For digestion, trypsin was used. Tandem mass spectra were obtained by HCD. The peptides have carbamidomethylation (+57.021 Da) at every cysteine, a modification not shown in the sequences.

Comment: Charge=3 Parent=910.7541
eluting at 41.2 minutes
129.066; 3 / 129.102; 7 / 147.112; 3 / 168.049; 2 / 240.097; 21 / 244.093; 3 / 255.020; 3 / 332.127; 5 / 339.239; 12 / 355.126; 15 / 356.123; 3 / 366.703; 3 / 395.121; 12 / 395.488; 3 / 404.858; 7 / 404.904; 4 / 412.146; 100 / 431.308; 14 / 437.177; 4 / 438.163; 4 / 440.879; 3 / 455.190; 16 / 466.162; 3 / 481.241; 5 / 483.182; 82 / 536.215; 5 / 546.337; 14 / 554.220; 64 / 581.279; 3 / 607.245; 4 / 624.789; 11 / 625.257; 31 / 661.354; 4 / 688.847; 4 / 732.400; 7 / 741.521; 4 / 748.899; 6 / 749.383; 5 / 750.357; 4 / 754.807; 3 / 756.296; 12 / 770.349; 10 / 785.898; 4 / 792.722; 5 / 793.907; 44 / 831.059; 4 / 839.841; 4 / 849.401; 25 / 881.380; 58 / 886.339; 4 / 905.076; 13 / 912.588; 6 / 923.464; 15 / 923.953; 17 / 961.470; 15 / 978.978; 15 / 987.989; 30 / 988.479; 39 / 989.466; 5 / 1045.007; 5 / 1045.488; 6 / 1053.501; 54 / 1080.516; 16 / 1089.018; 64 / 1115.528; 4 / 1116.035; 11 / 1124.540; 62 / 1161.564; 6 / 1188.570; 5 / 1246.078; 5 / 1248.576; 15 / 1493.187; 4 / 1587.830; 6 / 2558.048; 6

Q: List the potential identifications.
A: (pyro)-QQDGAAAMEMQPLKSAEGGDADDRKK (very high, 99%)

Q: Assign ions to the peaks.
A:
- internal GA, 129.066
- y1-H2O, 129.102
- y1, 147.112
- b2, 240.097
- internal QD, 244.093
- internal AME, 332.127
- internal PLK, 339.239
- b3, 355.126
- y6²⁺, 366.703
- b4-NH3, 395.121
- b4, 412.146
- y3, 431.308
- a5, 455.190
- b5-NH3, 466.162
- y9²⁺, 481.241
- b5, 483.182
- b6-H2O, 536.215
- y4, 546.337
- b6, 554.220
- y11²⁺, 581.279
- b7-H2O, 607.245
- y12²⁺, 624.789
- b7, 625.257
- y5, 661.354
- y13²⁺, 688.847
- y6, 732.400
- b8, 756.296
- y15²⁺, 793.907
- y24³⁺, 831.059
- p-NH3³⁺, 905.076
- y17²⁺, 923.464
- y9, 961.470
- y18-H2O²⁺, 978.978
- y18²⁺, 987.989
- y19²⁺, 1053.501
- y20-NH3²⁺, 1080.516
- y20²⁺, 1089.018
- y21-H2O²⁺, 1115.528
- y21-NH3²⁺, 1116.035
- y21²⁺, 1124.540
- y11, 1161.564
- y23²⁺, 1188.570
- y24²⁺, 1246.078
- y12, 1248.576